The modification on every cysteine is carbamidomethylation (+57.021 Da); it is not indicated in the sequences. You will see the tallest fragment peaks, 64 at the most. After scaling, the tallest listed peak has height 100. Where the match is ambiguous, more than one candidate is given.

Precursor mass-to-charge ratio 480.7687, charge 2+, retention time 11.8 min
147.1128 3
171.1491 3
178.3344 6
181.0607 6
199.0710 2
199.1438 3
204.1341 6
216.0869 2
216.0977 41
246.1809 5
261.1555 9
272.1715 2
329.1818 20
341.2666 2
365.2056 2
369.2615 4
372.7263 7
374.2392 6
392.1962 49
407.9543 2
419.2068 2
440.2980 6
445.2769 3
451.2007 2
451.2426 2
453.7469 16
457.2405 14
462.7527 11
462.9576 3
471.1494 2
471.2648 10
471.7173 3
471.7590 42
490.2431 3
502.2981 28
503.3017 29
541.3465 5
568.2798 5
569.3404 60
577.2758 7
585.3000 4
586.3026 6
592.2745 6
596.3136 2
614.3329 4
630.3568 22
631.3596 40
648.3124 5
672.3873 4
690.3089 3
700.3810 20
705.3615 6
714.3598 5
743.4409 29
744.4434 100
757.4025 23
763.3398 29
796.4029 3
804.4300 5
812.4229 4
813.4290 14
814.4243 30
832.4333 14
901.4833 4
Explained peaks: y1+ 147.1128; y2+ 204.1341; y3+ 261.1555; y4+ 392.1962; y6+ 592.2745; y7+ 705.3615; y8+ 804.4300; b3+ 369.2615; b4+ 440.2980; b5+ 569.3404; b6+ 700.3810; b7+ 757.4025; b8+ 814.4243; a3+ 341.2666; a5+ 541.3465; a6+ 672.3873; prec-H2O++ 471.7590
Candidate: RVIAEMGGK (high)
Molecular formula: C40H73N13O12S | Calculated mass: 959.5222 Da | Precursor mass error: +0.6 ppm | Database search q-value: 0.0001 | Taxon: Staphylococcus aureus | Neutral mass: 959.523 Da | Residues whose order the peaks leave open: none

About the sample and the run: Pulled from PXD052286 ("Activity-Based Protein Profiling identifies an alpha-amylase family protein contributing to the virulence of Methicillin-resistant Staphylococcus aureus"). The analysed material came from Staphylococcus aureus. Recorded for this sample: strain: USA300 JE2; material: cells; medium: tryptic soy agar with 100 mM MgCl2; time: 24 h growth; extract: streptavidin enrichment of probe-labelled proteins. Proteins were subjected to digestion with trypsin. Data were collected with CID fragmentation on LTQ Orbitrap.